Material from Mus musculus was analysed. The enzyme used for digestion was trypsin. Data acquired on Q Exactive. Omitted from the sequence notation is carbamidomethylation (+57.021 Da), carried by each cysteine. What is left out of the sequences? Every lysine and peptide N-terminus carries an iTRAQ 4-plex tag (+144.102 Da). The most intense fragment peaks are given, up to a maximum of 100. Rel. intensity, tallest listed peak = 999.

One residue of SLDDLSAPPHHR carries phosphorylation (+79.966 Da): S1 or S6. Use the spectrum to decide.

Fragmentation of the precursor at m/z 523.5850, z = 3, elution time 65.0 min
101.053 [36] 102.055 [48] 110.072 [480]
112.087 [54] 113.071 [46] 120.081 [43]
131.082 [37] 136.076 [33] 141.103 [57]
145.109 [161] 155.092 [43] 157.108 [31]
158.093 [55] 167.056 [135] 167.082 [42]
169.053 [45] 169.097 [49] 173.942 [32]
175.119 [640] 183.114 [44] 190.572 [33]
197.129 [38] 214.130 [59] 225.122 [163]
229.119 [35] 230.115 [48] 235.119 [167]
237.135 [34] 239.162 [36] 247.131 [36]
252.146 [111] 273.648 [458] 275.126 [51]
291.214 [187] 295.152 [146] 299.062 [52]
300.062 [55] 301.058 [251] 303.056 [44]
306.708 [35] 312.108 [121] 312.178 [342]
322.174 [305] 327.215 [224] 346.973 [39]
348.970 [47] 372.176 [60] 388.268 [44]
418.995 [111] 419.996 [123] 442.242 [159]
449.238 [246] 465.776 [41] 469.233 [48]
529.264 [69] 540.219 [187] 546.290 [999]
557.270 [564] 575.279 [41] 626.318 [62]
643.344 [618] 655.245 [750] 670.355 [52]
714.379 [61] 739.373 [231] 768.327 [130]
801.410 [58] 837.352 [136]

Checked against b3 at 540.219, b4 at 655.245 and b5 at 768.327: S1 fits, no fit for S6. Site = S1; peptide = S[+79.9663]LDDLSAPPHHR.

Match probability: 0.99
Fragment annotation: 175.119 = y1, 312.178 = y2, 449.238 = y3, 225.122 = y3(2+), 546.290 = y4, 273.648 = y4(2+), 643.344 = y5, 322.174 = y5(2+), 714.379 = y6, 801.410 = y7, 312.108 = b1, 540.219 = b3, 655.245 = b4, 768.327 = b5, 157.108 = y1-H2O, 158.093 = y1-NH3, 295.152 = y2-NH3, 529.264 = y4-NH3, 626.318 = y5-NH3, 327.215 = b2-H3PO4, 442.242 = b3-H3PO4, 557.270 = b4-H3PO4, 670.355 = b5-H3PO4, 837.352 = b6-H2O, 141.103 = internal AP-CO, 169.097 = internal AP, 229.119 = internal LD, 235.119 = internal PH, 247.131 = internal HH-CO, 275.126 = internal HH, 372.176 = internal PHH, 469.233 = internal PPHH, 110.072 = imm(H), 112.087 = imm(R-NH3), 145.109 = intact tag